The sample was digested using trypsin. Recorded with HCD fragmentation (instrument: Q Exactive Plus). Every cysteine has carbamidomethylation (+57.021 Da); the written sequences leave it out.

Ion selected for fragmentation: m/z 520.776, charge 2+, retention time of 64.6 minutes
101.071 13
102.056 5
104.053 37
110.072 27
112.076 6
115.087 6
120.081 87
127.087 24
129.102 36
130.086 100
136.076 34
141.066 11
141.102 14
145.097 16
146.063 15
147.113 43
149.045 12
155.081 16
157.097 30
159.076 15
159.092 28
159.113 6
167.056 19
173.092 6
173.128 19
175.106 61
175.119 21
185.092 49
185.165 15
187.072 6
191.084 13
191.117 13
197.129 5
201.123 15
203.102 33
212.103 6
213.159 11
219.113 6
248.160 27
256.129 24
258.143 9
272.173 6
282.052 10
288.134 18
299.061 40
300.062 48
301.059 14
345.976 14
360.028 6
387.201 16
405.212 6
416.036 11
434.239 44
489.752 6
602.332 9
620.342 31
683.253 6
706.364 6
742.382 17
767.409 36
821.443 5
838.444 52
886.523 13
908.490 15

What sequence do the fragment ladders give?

Converting the precursor at m/z 520.776 (2+) to neutral mass gives 1039.537 Da.

For the y series, read from the C-terminus and start from water plus a proton (19.018):
y1 147.113: +128.095 = K
y2 248.160: +101.047 = T
y3 434.239: +186.079 = W
y5 620.342: +186.103 = a gap, perhaps S + V
y6 767.409: +147.067 = F
y7 838.444: +71.035 = A
Remainder from the last y ion to MH+: 202.10 = perhaps T + T

These singly charged ions give only part of the sequence: [202.10 Da]AF[186.103 Da]WTK.

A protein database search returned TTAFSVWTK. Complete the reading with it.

TT accounts for the 202.10 gap (calc. 202.095).
SV accounts for the 186.103 gap (calc. 186.100).
Whole peptide: calculated 1039.534 Da, measured 1039.537.

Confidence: very strong, 99%
Fragment annotation:
130.086,y_1-NH3
120.081,immonium F
175.106,a_2
838.444,y_7
185.092,b_2-H2O
434.239,y_3
147.113,y_1
767.409,y_6
129.102,y_1-H2O
203.102,b_2
620.342,y_5
159.092,immonium W
248.160,y_2
256.129,b_3-H2O
288.134,int WT
155.081,int TA-H2O
145.097,int TA-CO
387.201,int VWT
191.117,int AF-CO
602.332,y_5-H2O
219.113,int AF
405.212,int AFSV
173.092,int TA